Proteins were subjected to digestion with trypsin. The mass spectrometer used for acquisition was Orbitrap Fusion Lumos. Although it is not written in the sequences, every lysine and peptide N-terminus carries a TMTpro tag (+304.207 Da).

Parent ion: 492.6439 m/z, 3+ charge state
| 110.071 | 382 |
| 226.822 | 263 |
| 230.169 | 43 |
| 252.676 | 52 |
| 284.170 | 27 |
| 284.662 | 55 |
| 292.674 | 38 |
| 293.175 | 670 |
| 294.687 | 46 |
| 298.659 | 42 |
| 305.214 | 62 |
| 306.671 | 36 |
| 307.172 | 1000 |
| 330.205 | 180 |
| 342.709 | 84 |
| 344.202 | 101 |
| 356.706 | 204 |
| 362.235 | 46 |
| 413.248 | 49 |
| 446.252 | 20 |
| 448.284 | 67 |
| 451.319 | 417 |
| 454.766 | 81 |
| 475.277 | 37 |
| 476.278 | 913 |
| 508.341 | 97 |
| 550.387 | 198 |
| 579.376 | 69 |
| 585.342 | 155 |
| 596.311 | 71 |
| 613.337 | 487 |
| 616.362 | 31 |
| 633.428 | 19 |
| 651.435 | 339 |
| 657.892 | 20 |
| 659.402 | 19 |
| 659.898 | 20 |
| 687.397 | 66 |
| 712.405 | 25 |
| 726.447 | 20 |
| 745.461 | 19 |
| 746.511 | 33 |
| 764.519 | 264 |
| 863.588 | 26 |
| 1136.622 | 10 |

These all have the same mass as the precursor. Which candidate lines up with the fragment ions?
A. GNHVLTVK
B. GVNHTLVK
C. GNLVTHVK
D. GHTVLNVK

Final answer: A, GNHVLTVK. b and y ion matches: 12 for A, 6 for B, 4 for C and 3 for D.

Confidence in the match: secure, 99%
Annotation:
| m/z | ion |
|---|---|
| 110.07 | imm H |
| 298.66 | b3-NH3^2+ |
| 305.21 | cleaved tag |
| 307.17 | b3^2+ |
| 356.71 | b4^2+ |
| 362.24 | b1 |
| 413.25 | b5^2+ |
| 448.28 | a2 |
| 451.32 | y1 |
| 454.77 | b6-H2O^2+ |
| 476.28 | b2 |
| 550.39 | y2 |
| 585.34 | a3 |
| 596.31 | b3-NH3 |
| 613.34 | b3 |
| 633.43 | y3-H2O |
| 651.44 | y3 |
| 712.41 | b4 |
| 746.51 | y4-H2O |
| 764.52 | y4 |
| 863.59 | y5 |